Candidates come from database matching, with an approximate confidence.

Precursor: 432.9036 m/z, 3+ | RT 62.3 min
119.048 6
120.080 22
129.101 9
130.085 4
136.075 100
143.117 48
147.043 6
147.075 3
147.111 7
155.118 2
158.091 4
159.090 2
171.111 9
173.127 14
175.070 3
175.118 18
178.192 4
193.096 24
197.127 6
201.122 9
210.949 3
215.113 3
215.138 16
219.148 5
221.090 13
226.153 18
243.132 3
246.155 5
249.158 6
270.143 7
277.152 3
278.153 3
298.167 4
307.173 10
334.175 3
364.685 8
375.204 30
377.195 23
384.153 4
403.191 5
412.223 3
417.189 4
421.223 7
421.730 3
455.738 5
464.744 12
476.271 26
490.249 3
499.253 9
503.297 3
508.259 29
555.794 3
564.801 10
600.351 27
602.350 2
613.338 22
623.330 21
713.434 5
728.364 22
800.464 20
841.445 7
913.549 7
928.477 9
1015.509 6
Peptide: YGYLSLPKPMK (0.99)
Formula: C62H97N13O15S | Precursor mass error: -4.5 ppm | Bonds covered: 9 of 10 | From protein: Alpha-catulin (CTNNAL1, Q9UBT7) | Residues: 534-544 | Protein's organism: Homo sapiens | Measured neutral mass: 1295.689 Da | Order taken from the database: Y1-G2
Assigned peaks: y1 (147.111), y2 (278.153), y3 (375.204), y4 (503.297), y5 (600.351), y6 (713.434), y7 (800.464), y8 (913.549), b2 (221.090), b3 (384.153), y1-H2O (129.101), y1-NH3 (130.085), a2 (193.096), int(GYL) (334.175), imm(Y) (136.075)
Apparently also in the isolation window: GLLSSLDHTSIR (3+, m/z 433.57): b2 (171.111), y1 (175.118), y5 (613.338), y6 (728.364), y7 (841.445), y8 (928.477), y9 (1015.509)

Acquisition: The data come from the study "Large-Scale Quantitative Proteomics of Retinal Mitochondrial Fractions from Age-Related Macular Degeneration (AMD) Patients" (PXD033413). Sample origin: Homo sapiens. Recorded for this sample: material: retinal pigment epithelium, organelle-enriched fraction; clinical group: early AMD (Minnesota Grading System stage 2). Enzyme used for proteolysis: trypsin. The mass spectrometer used for acquisition was Orbitrap Fusion Lumos.